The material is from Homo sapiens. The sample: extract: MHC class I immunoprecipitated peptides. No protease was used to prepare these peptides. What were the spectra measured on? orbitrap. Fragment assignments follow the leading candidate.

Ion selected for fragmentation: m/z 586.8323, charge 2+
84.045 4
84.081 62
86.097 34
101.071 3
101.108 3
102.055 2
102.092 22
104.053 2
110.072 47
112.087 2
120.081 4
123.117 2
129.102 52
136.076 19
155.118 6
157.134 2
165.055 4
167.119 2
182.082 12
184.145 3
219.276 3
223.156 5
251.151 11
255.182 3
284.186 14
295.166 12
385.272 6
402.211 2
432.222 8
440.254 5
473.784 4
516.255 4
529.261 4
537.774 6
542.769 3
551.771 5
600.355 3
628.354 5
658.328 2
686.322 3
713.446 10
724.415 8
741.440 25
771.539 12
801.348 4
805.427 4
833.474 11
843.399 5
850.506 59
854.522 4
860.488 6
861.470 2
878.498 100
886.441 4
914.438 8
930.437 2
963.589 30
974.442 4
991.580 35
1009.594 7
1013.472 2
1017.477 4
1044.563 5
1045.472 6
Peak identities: y(1) = 182.082, y(2) = 295.166, y(3) = 432.222, y(9) = 1044.563, b(6) = 628.354, b(7) = 741.440, b(8) = 878.498, b(9) = 991.580, b(7)-NH3 = 724.415, b(8)-H2O = 860.488, b(8)-NH3 = 861.470, a(1) = 101.108, a(6) = 600.355, a(7) = 713.446, a(8) = 850.506, a(9) = 963.589, LH-CO internal = 223.156, LH internal = 251.151, Imm-K-NH3 = 84.081, Imm-L/I = 86.097, Imm-H = 110.072, Imm-R-NH3 = 112.087, Imm-Y = 136.076
Rank 1: KSNRAALHLY
Estimated probability: 99%
Other possibilities: -
Explained intensity: 67%
Cleavages seen: 5 of 9
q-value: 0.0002
Protein match: N-alpha-acetyltransferase 10 (NAA10, P41227)
Location: 113-122
Organism: Homo sapiens
Neutral mass: 1171.650 Da
Order not fixed by the main ion series: S2-A6